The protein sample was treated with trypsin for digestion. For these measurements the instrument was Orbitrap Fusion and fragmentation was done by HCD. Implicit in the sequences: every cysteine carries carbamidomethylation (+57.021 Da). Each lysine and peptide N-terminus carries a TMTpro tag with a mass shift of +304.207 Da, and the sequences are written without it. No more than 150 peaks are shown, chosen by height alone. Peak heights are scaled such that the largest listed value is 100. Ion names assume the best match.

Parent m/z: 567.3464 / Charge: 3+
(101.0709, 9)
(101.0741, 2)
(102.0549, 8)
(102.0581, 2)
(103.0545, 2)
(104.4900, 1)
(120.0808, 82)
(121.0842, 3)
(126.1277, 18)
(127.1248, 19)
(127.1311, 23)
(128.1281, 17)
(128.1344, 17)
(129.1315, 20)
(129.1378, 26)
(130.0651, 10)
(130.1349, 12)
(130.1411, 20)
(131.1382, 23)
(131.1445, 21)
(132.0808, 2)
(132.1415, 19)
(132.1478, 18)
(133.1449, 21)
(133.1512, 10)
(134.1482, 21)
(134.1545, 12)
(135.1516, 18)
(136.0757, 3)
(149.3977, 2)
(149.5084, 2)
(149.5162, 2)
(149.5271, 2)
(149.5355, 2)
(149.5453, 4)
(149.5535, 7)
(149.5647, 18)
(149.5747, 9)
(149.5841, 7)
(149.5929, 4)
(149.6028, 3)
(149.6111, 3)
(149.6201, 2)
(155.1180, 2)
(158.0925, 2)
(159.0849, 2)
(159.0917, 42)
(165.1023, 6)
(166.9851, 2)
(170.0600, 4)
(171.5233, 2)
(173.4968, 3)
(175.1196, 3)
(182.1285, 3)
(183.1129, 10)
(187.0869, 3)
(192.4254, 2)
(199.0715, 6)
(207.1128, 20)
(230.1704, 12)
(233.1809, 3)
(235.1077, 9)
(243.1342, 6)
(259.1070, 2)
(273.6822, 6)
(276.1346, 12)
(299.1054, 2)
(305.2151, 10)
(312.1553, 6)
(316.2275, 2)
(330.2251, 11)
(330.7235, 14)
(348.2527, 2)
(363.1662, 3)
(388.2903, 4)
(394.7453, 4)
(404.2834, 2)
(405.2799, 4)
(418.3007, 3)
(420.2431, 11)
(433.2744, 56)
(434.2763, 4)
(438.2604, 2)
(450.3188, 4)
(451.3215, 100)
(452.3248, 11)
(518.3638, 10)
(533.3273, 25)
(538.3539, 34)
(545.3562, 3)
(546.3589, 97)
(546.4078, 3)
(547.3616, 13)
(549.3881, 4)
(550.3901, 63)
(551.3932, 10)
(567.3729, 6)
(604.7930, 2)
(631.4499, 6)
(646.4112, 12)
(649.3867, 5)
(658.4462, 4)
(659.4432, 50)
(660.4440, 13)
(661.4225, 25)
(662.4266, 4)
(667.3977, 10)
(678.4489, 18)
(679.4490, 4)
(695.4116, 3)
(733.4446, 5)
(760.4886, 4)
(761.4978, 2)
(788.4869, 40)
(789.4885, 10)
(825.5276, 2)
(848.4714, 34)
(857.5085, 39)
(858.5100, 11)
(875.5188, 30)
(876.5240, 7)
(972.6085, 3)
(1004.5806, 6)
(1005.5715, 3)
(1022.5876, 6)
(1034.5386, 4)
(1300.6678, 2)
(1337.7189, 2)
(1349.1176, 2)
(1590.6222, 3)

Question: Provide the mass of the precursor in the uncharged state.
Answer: M = (m/z − 1.00728) × 3 = 1699.017 Da.

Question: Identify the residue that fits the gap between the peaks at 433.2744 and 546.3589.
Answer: A difference of 113.0845 is observed; it matches leucine or isoleucine (L/I), residue mass 113.0841.

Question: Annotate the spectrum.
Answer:
- y(1)+ +K, 451.3215
- y(2)+ +V, 550.3901
- y(3)+ +Q, 678.4489
- b(1)+ +Q, 433.2744
- b(2)+ +L, 546.3589
- b(3)+ +L, 659.4432
- b(4)+ +E, 788.4869
- b(5)+ +S, 875.5188
- b(6)+ +F, 1022.5876
- y(3)-NH3+, 661.4225
- b(5)-H2O+, 857.5085
- b(6)-H2O+, 1004.5806
- a(1)+, 405.2799
- a(2)+, 518.3638
- a(3)+, 631.4499
- a(4)+, 760.4886
- internal SF-CO, 207.1128
- internal SF, 235.1077
- internal LE, 243.1342
- internal FQ, 276.1346
- internal SFQ, 363.1662
- imm Q, 101.0709
- imm E, 102.0549
- imm F, 120.0808
- cleaved tag, 305.2151
- reporter, 126.1277
- reporter, 127.1248
- reporter, 127.1311
- reporter, 128.1281
- reporter, 128.1344
- reporter, 129.1315
- reporter, 129.1378
- reporter, 130.1349
- reporter, 130.1411
- reporter, 131.1382
- reporter, 131.1445
- reporter, 132.1415
- reporter, 132.1478
- reporter, 133.1449
- reporter, 133.1512
- reporter, 134.1482
- reporter, 134.1545
- reporter, 135.1516
- imm F 13C, 121.0842
- b(1)+ 13C, 434.2763
- y(1)+ 13C, 452.3248
- b(2)+ 13C, 547.3616
- y(2)+ 13C, 551.3932
- b(3)+ 13C, 660.4440
- y(3)-NH3+ 13C, 662.4266
- y(3)+ 13C, 679.4490
- a(4)+ 13C, 761.4978
- b(4)+ 13C, 789.4885
- b(5)-H2O+ 13C, 858.5100
- b(5)+ 13C, 876.5240

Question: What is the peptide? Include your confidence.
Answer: QLLESFQVK - 0.99

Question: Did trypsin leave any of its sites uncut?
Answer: No, none.